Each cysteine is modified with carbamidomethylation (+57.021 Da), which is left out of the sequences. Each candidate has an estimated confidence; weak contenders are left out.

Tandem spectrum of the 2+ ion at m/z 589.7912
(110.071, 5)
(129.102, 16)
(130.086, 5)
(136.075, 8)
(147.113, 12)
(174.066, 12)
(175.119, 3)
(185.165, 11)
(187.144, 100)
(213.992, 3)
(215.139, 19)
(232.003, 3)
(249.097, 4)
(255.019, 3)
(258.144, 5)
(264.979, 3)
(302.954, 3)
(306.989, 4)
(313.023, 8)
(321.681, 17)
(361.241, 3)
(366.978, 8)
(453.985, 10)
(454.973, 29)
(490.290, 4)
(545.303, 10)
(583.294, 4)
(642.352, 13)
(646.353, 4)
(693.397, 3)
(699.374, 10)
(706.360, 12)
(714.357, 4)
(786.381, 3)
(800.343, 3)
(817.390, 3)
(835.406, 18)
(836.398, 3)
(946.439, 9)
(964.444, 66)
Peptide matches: {"TIEESEETLK": "very likely, 90%"}
Mods: none; Molecular formula: C49H83N11O22; Calculated mass: 1177.5714 Da; Precursor error: -3.0 ppm; Backbone bonds with an ion: 6 of 9; Precursor neutral mass: 1177.568 Da
Fragment assignments: 187.144 -> a2, 964.444 -> y8, 215.139 -> b2, 835.406 -> y7, 129.102 -> y1-H2O, 147.113 -> y1, 706.360 -> y6, 946.439 -> y8-H2O, 130.086 -> y1-NH3, 490.290 -> y4, 817.390 -> y7-H2O, 361.241 -> y3

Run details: The biological source of the sample is Homo sapiens. Fragment ions were generated by HCD.